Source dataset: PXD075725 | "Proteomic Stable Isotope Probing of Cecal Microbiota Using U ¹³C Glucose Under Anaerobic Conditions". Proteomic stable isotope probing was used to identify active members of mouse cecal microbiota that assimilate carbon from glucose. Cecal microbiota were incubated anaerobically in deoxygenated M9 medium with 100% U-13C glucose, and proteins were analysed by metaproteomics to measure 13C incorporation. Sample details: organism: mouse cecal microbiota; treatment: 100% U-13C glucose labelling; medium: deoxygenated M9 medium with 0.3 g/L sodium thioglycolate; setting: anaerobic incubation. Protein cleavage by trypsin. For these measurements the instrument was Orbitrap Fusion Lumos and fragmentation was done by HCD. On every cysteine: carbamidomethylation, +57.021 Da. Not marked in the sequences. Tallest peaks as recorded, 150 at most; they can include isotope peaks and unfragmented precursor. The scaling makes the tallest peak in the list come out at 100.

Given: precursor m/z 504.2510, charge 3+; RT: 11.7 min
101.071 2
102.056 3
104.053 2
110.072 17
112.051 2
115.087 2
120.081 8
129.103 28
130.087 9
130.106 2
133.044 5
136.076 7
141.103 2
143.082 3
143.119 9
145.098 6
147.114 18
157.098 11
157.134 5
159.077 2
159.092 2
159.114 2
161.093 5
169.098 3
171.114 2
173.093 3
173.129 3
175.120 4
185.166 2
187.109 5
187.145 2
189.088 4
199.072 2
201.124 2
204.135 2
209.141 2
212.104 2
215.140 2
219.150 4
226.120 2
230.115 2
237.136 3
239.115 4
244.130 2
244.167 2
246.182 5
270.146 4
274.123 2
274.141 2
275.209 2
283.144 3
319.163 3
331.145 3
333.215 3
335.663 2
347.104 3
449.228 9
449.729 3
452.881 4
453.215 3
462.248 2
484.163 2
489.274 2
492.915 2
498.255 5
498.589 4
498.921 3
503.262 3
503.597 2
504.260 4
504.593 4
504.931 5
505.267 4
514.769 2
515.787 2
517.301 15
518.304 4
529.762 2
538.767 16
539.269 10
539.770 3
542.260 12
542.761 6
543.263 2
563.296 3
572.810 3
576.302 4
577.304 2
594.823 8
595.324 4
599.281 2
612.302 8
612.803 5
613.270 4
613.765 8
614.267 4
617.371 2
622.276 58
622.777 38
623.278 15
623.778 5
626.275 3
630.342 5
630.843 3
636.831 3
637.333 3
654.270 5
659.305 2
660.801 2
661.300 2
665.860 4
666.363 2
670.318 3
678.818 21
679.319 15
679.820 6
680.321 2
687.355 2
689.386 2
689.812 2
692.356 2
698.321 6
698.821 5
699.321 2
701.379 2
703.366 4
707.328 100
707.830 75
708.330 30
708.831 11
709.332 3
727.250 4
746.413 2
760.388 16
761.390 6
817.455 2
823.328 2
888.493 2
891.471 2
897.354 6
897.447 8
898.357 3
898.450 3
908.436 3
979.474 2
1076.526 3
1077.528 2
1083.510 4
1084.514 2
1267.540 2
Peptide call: TSVFPASENSSEKK
ID confidence: 90%
Mods: none | Elemental formula: C64H103N17O25 | Precursor error: +0.0 ppm | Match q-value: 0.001 | Precursor neutral mass: 1509.731 Da | Residues whose order the peaks leave open: T1-S2, S7-E8, N9-E12
Peak identities:
102.056	imm E
120.081	imm F
129.103	y(1)-H2O
130.087	y(1)-NH3
130.106	y(1)-H2O isotope
147.114	y(1)
161.093	a(2)
189.088	b(2)
270.146	b(3)-H2O
275.209	y(2)
498.255	parent-H2O 3+
498.589	parent-H2O 3+ isotope
498.921	parent-H2O 3+ 2nd isotope
529.762	y(10)-H2O 2+
538.767	y(10) 2+
539.269	y(10) 2+ isotope
539.770	y(10) 2+ 2nd isotope
612.302	y(11) 2+
612.803	y(11) 2+ isotope
692.356	y(6)
908.436	y(8)
979.474	y(9)
1076.526	y(10)
1077.528	y(10) isotope
Looks chimeric with: VGICGEHGGEPSSVK (3+, m/z 504.91): b(2) 157.098, y(2) 246.182, y(3) 333.215, y(5) 517.301, y(7) 703.366, y(8) 760.388, y(9) 897.447, y(11) 1083.510, b(13) 1267.540